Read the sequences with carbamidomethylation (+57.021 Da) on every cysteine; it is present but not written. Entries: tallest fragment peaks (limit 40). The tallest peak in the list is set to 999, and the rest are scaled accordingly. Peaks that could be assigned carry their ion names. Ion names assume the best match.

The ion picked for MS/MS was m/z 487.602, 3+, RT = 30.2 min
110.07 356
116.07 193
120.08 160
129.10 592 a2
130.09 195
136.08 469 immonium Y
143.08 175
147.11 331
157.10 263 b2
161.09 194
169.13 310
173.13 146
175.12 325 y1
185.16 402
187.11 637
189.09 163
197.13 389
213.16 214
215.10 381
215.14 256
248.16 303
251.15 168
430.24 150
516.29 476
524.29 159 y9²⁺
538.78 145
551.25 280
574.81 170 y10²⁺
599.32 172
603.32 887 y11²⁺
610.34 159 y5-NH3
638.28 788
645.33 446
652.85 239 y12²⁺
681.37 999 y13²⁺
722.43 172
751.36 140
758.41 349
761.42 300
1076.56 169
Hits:
#1 VGVGTSYGLPQARR | 90%
Mods: none | Molecular formula: C63H105N21O19 | Intensity explained: 33% | Neutral mass: 1459.784 Da

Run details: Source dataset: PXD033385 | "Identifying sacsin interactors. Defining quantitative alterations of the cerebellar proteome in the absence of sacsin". Species in the dataset: Homo sapiens and Mus musculus. Conditions of this sample: strain: C57BL/6; material: cerebellum; genotype: wild type; extract: whole tissue lysate (8 M urea); method: Orbitrap Exploris 480. The proteins underwent trypsin digestion. The method of fragmentation was HCD.